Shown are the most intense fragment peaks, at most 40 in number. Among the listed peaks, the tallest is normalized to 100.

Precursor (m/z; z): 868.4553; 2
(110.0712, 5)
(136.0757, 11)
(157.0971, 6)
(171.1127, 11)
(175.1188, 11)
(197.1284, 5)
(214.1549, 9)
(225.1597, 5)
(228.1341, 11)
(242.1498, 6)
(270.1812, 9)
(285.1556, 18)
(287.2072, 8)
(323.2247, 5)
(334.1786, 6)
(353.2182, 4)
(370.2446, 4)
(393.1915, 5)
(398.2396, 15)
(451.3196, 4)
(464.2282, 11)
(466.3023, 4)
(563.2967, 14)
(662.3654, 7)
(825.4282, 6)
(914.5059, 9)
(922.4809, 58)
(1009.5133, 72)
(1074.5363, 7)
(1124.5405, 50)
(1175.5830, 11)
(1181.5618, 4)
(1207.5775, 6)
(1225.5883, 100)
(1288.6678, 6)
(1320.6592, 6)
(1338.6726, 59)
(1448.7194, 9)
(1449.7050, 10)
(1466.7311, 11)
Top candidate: IGVQLTDSPYVVASMR
Certainty: 99%
PTMs: none; Calculated mass: 1734.8975 Da; Precursor error: -0.8 ppm; Matched intensity: 88%; Backbone bonds with an ion: 13 of 15
Peak assignments: 175.1188 y(1); 393.1915 y(3); 464.2282 y(4); 563.2967 y(5); 662.3654 y(6); 825.4282 y(7); 922.4809 y(8); 1009.5133 y(9); 1124.5405 y(10); 1225.5883 y(11); 1338.6726 y(12); 1466.7311 y(13); 171.1127 b(2); 270.1812 b(3); 398.2396 b(4); 1074.5363 b(10); 1207.5775 y(11)-H2O; 1320.6592 y(12)-H2O; 1448.7194 y(13)-H2O; 1449.7050 y(13)-NH3; 370.2446 a(4); 157.0971 internal-GV; 214.1549 internal-QL-CO; 228.1341 internal-VQ; 242.1498 internal-QL; 285.1556 internal-GVQ; 136.0757 immonium Y

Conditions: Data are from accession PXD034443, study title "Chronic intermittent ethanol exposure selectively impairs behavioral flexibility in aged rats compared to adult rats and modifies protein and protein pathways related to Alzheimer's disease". The biological source of the sample is Rattus norvegicus. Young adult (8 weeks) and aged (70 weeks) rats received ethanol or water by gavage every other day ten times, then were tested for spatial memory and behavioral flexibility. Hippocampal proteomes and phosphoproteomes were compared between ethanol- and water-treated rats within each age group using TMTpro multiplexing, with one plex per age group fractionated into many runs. Recorded for this sample: material: hippocampus; time: young adult (8 weeks old at start); tmt mix: ethanol gavage and water gavage rats; fraction: 21. The digesting enzyme was trypsin. Acquisition instrument: Q Exactive HF.